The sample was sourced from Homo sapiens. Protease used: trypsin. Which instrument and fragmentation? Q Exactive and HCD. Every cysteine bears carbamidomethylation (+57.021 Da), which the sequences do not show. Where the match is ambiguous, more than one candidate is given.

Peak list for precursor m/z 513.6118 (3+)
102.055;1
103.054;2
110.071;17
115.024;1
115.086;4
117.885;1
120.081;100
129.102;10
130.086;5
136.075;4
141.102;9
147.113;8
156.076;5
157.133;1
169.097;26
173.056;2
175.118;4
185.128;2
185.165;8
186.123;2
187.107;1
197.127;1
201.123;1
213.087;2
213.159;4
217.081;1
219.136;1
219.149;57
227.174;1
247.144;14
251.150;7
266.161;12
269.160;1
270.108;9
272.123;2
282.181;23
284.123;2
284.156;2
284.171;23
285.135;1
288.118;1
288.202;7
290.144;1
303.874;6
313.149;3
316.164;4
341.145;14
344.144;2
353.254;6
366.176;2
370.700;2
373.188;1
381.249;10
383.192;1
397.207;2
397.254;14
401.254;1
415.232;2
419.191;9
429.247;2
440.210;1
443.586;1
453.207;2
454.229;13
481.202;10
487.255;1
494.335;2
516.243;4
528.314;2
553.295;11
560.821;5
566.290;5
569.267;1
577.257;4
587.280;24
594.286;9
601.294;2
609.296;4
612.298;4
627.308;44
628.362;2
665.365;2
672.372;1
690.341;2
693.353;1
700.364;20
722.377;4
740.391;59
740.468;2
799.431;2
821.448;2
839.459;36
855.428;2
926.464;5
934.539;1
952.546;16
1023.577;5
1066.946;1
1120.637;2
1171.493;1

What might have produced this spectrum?
* FVGDPALVLN(+0.98)DIHK | almost certain

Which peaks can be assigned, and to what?
110.071 = immonium H; 120.081 = immonium F; 129.102 = y1-H2O+; 130.086 = y1-NH3+; 141.102 = int. PA-CO; 147.113 = y1+; 157.133 = int. AL-CO; 169.097 = int. PA; 173.056 = int. GD; 185.128 = int. AL; 185.165 = int. LV-CO; 213.087 = int. DP; 213.159 = int. LV; 219.149 = a2+; 247.144 = b2+; 251.150 = int. IH; 266.161 = y2-H2O+; 270.108 = int. GDP; 272.123 = int. VGD; 282.181 = int. PAL; 284.123 = int. DPA; 284.171 = y2+; 341.145 = int. GDPA; 344.144 = int. LN(+0.98)D; 366.176 = int. DIH; 370.700 = y6++; 381.249 = int. PALV; 397.207 = int. DPAL; 397.254 = y3+; 419.191 = b4+; 481.202 = int. N(+0.98)DIH; 494.335 = int. PALVL; 516.243 = b5+; 560.821 = y10++; 569.267 = b6-H2O+; 587.280 = b6+; 609.296 = y5-H2O+; 627.308 = y5+; 672.372 = a7+; 700.364 = b7+; 722.377 = y6-H2O+; 740.391 = y6+; 799.431 = b8+; 821.448 = y7-H2O+; 839.459 = y7+; 934.539 = y8-H2O+; 952.546 = y8+; 1023.577 = y9+; 1120.637 = y10+

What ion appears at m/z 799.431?
You are looking at b8+ at m/z 799.431, which corresponds to the first 8 residues (FVGDPALV), charge 1+.

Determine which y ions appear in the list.
y1, y2, y3, y5, y6, y7, y8, y9 and y10.

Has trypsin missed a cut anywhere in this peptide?
No, none.

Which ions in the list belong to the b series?
b2, b4, b5, b6, b7 and b8.